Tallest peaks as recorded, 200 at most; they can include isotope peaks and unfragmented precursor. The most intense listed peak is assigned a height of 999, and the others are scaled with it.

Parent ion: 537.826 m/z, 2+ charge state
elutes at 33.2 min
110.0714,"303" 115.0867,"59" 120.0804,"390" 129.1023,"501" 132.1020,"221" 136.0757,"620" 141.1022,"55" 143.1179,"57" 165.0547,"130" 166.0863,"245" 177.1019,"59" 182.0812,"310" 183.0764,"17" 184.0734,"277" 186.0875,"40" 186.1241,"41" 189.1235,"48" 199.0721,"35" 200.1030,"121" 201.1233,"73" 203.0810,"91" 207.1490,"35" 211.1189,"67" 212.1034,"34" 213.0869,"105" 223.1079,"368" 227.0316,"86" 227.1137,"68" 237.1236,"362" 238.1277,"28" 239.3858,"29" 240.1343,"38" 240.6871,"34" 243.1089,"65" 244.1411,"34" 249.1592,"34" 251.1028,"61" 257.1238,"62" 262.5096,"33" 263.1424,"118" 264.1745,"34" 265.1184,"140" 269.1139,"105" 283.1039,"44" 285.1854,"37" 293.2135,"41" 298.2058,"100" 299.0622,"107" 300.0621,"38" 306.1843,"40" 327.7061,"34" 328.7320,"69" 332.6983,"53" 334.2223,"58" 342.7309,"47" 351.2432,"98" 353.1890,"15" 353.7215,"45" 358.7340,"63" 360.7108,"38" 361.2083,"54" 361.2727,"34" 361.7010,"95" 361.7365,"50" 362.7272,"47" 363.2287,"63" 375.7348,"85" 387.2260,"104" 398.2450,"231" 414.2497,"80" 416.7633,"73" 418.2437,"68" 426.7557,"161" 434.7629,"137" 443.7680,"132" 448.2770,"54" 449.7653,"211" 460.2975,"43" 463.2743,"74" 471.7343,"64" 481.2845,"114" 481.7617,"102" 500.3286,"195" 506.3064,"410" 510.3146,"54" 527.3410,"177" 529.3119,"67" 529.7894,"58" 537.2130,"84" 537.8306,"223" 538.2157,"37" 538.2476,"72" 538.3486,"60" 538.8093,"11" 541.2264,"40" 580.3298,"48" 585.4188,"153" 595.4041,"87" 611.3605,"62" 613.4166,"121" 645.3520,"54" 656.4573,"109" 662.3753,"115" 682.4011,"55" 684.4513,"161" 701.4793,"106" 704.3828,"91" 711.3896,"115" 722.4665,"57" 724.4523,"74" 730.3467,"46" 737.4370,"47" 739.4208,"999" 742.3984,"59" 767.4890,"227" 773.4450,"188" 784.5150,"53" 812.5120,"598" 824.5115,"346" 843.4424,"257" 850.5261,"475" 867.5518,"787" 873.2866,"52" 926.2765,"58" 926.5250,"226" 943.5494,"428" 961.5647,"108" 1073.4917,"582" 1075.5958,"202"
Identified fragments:
mz,ion
132.1020,y1+ +L
263.1424,y2+ +M
244.1411,b2+ +SR
500.3286,b4+ +KK
613.4166,b5+ +I
684.4513,b6+ +A
342.7309,b6++
812.5120,b7+ +Q
943.5494,b8+ +M
227.1137,b2-NH3+
595.4041,b5-H2O+
298.2058,b5-H2O++
398.2450,b7-NH3++
926.5250,b8-NH3+
463.2743,b8-H2O++
585.4188,a5+
656.4573,a6+
784.5150,a7+
529.3119,p-NH3++
537.8306,p++
Candidate sequences:
* SRKKIAQML (prob. 99%)
Modified residues: none | Molecular formula: C46H87N15O12S | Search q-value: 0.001 | Protein match: NEDD4-binding protein 2-like 2 (N4BP2L2, Q92802) | Protein positions: 524-532 | Measured neutral mass: 1073.637 Da | Residues the ladder does not order: S1-R2

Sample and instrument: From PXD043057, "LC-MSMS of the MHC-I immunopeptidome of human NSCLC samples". The biological material was derived from Homo sapiens. Conditions of this sample: material: lung tumor tissue; clinical group: non-small cell lung carcinoma; extract: MHC class I immunoprecipitation (W6/32), eluted peptides. Undigested sample; no protease applied. Spectra were acquired on orbitrap.